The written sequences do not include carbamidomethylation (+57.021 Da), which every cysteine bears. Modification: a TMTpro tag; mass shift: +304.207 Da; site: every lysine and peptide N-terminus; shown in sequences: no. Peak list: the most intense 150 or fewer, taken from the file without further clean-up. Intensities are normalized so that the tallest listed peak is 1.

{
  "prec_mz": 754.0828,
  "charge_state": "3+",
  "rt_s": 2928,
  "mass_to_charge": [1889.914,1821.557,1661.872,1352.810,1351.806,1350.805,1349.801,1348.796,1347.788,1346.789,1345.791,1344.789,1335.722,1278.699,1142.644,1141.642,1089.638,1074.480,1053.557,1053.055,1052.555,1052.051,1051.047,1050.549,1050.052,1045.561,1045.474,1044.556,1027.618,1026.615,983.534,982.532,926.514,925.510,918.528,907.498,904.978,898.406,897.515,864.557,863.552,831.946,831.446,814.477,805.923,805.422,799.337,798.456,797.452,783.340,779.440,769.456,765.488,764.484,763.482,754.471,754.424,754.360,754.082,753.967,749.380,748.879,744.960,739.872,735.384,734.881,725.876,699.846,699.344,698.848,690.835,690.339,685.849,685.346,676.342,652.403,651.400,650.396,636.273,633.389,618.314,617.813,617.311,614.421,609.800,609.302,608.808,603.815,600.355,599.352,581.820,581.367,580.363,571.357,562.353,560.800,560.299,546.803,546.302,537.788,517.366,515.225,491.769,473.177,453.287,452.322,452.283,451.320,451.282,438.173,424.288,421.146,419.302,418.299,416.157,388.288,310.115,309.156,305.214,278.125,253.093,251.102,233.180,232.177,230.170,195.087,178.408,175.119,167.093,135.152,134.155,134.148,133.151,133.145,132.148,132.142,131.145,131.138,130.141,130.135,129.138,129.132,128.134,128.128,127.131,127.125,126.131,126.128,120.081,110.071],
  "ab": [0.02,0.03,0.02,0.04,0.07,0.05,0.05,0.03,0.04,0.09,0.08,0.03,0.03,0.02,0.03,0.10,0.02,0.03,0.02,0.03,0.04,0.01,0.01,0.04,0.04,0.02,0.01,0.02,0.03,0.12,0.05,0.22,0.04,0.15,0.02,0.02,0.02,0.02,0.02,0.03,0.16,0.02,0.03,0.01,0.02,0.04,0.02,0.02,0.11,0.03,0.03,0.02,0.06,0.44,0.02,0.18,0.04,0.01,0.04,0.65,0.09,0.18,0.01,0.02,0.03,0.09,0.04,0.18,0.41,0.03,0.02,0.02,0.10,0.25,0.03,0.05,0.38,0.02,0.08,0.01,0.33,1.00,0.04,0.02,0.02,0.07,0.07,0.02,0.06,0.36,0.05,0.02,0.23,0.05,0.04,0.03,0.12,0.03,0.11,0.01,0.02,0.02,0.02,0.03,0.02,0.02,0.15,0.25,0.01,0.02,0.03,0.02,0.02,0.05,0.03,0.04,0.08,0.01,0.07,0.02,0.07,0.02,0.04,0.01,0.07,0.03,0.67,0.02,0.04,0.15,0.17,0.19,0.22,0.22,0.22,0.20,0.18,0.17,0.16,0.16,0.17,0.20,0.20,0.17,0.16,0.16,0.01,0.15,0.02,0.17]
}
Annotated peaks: 451.32 [y1 +K], 580.36 [y2 +E], 651.40 [y3 +A], 764.48 [y4 +L], 863.55 [y5 +V], 1026.62 [y6 +Y], 1141.64 [y7 +D], 1278.70 [y8 +H], 1335.72 [y9 +G], 1661.87 [y12 +PTQ], 831.45 [y12²⁺], 904.98 [y13²⁺ +F], 452.28 [b1 +F], 599.35 [b2 +F], 797.45 [b4 +PT], 925.51 [b5 +Q], 982.53 [b6 +G], 560.30 [b7²⁺ +H], 617.81 [b8²⁺ +D], 699.34 [b9²⁺ +Y], 748.88 [b10²⁺ +V], 805.42 [b11²⁺ +L], 562.35 [y2-H2O], 633.39 [y3-H2O], 779.44 [b4-H2O], 907.50 [b5-H2O], 608.81 [b8-H2O²⁺], 690.34 [b9-H2O²⁺], 739.87 [b10-H2O²⁺], 424.29 [a1], 571.36 [a2], 769.46 [a4], 897.52 [a5], 754.08 [precursor³⁺], 167.09 [internal GH-CO], 195.09 [internal GH], 253.09 [internal HD], 310.12 [internal GHD], 416.16 [internal HDY], 438.17 [internal QGHD], 473.18 [internal GHDY], 515.23 [internal HDYV], 636.27 [internal PTQGHD], 110.07 [imm H], 120.08 [imm F], 305.21 [whole tag], 126.13 [tag reporter], 126.13 [tag reporter], 127.13 [tag reporter], 127.13 [tag reporter], 128.13 [tag reporter], 128.13 [tag reporter], 129.13 [tag reporter], 129.14 [tag reporter], 130.14 [tag reporter], 130.14 [tag reporter], 131.14 [tag reporter], 131.15 [tag reporter], 132.14 [tag reporter], 132.15 [tag reporter], 133.15 [tag reporter], 133.15 [tag reporter], 134.15 [tag reporter], 134.16 [tag reporter], 135.15 [tag reporter], 452.32 [y1 M+1], 453.29 [b1 M+1], 560.80 [b7²⁺ M+1], 581.37 [y2 M+1], 600.36 [b2 M+1], 618.31 [b8²⁺ M+1], 652.40 [y3 M+1], 690.84 [b9-H2O²⁺ M+1], 699.85 [b9²⁺ M+1], 749.38 [b10²⁺ M+1], 765.49 [y4 M+1], 798.46 [b4 M+1], 805.92 [b11²⁺ M+1], 831.95 [y12²⁺ M+1], 864.56 [y5 M+1], 926.51 [b5 M+1], 983.53 [b6 M+1], 1027.62 [y6 M+1], 1142.64 [y7 M+1]
Possible sequences:
1) FFPTQGHDYVLAEK - very strong, 99%
Chemical formula: C94[13C]14H160N20[15N]4O28
Error: +3.6 ppm
Share of listed intensity explained: 72%
Cleavages seen: 12 of 13
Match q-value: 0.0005
Protein's organism: Homo sapiens
Measured neutral mass: 2259.227 Da
Termini: one end was not made by the enzyme

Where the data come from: Source species: Homo sapiens. Digestion was done with trypsin. Acquisition: HCD on Orbitrap Fusion Lumos.